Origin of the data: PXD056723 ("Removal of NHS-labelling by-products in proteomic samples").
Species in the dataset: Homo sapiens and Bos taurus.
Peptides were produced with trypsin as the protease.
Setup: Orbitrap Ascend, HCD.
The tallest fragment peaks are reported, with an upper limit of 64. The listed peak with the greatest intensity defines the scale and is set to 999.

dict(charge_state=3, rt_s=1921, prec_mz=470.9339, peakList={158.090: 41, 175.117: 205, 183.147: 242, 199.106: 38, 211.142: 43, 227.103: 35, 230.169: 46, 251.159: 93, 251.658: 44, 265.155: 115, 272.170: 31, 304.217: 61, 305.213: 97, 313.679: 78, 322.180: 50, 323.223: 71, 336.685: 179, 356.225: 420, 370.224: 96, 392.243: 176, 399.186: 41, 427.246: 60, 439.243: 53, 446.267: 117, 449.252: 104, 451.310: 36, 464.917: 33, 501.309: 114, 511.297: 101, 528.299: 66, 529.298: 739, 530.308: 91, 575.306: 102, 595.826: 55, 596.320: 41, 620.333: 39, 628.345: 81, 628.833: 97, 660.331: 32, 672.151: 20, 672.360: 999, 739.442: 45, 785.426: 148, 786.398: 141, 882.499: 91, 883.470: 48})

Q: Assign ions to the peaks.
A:
175.117: y1 +R
446.267: y4 +TAV
575.306: y5 +E
672.360: y6 +P
336.685: y6^2
882.499: y8 +PL
392.243: b1 +[TMTpro]-S
529.298: b2 +H
265.155: b2^2
313.679: b3^2 +P
739.442: b4 +L
370.224: b4^2
158.090: y1-NH3
511.297: b2-H2O
501.309: a2
183.147: int PL-CO
211.142: int PL
399.186: int PETA
305.213: intact tag

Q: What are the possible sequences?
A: [TMTpro]-SHPLPETAVR
Assignment confidence: 99%

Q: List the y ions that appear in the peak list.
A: y1, y4, y5, y6 and y8.

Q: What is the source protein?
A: Pre-mRNA-splicing factor SYF1 (XAB2, Q9HCS7, Homo sapiens), residues 158 to 167; it is shared, with other genes numbering 1.